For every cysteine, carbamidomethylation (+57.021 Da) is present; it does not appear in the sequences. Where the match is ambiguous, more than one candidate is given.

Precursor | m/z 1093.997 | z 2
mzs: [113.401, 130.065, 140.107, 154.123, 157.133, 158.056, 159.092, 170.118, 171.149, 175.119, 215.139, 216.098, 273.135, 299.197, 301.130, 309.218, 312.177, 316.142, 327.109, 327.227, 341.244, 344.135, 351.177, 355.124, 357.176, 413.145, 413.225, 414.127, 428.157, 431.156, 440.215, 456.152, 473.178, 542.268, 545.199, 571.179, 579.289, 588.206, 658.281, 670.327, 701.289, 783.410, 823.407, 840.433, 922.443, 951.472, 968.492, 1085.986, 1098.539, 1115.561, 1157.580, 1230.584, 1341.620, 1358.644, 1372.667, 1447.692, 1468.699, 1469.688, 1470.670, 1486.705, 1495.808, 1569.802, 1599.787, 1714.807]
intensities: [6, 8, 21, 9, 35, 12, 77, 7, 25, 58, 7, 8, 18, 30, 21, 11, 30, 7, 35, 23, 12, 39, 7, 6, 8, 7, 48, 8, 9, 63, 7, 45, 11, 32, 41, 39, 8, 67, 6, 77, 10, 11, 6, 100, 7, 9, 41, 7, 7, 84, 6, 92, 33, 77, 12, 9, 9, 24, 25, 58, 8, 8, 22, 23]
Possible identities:
* [+43.0058]-NWEDLQQDFQGIQETHR (70%)
Annotated peaks:
y1 175.12
y2 312.18
y3 413.23
y4 542.27
y5 670.33
y6 783.41
y7 840.43
y8 968.49
y9 1115.56
y10 1230.58
y11 1358.64
y12 1486.71
y13 1599.79
y14 1714.81
b1 158.06
b2 344.14
b3 473.18
b4 588.21
b5 701.29
y7-NH3 823.41
y8-NH3 951.47
y9-NH3 1098.54
y11-NH3 1341.62
y12-H2O 1468.70
y12-NH3 1469.69
b2-NH3 327.11
b3-NH3 456.15
b4-NH3 571.18
a2 316.14
int DLQ 357.18
int WED-H2O 413.15
int WED 431.16
Imm-W 159.09

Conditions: Organism: Mus musculus. Sample details: strain: NIH3T3; material: cell lysate; extract: biotinylated 20(S)-hydroxycholesterol probe pulldown. The proteins were cleaved with trypsin. Precursors were fragmented using HCD.